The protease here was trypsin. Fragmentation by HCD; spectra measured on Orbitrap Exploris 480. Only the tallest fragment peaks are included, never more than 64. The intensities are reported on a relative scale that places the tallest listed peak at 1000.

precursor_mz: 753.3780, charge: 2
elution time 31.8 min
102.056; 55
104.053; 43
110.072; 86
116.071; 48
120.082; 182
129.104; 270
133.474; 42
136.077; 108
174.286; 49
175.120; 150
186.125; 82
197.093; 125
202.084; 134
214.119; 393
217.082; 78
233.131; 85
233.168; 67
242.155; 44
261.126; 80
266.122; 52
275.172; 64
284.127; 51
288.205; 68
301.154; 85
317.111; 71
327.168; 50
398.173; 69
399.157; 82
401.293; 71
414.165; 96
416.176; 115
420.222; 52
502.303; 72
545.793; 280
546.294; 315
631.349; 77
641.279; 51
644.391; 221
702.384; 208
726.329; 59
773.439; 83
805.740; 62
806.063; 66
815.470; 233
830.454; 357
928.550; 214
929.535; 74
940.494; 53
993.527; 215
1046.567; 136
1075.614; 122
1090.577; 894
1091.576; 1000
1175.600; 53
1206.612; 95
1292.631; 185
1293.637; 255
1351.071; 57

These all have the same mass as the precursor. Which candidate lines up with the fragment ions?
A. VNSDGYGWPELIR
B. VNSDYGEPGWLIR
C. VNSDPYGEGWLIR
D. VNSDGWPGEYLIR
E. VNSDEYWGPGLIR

C

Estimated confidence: very strong
Identified fragments: 1091.576: y9 isotope, 1090.577: y9, 214.119: b2, 830.454: y7, 546.294: y9++ isotope, 545.793: y9++, 1293.637: y11 isotope, 644.391: y5, 993.527: y8, 1292.631: y11, 175.120: y1, 202.084: int. NS, 197.093: b2-NH3, 416.176: b4, 136.077: Y immonium, 414.165: int. NSDP, 301.154: b3, 233.131: int. PY-CO, 773.439: y6, 186.125: a2, 399.157: b4-NH3, 261.126: int. PY, 317.111: int. NSD, 401.293: y3, 398.173: b4-H2O, 288.205: y2, 102.056: E immonium, 284.127: b3-NH3
Likely co-fragmented peptide: TDSGAFLLAENIGAK [z=2] - 217.082: b2, 275.172: y3, 502.303: y5, 631.349: y6, 702.384: y7, 815.470: y8, 928.550: y9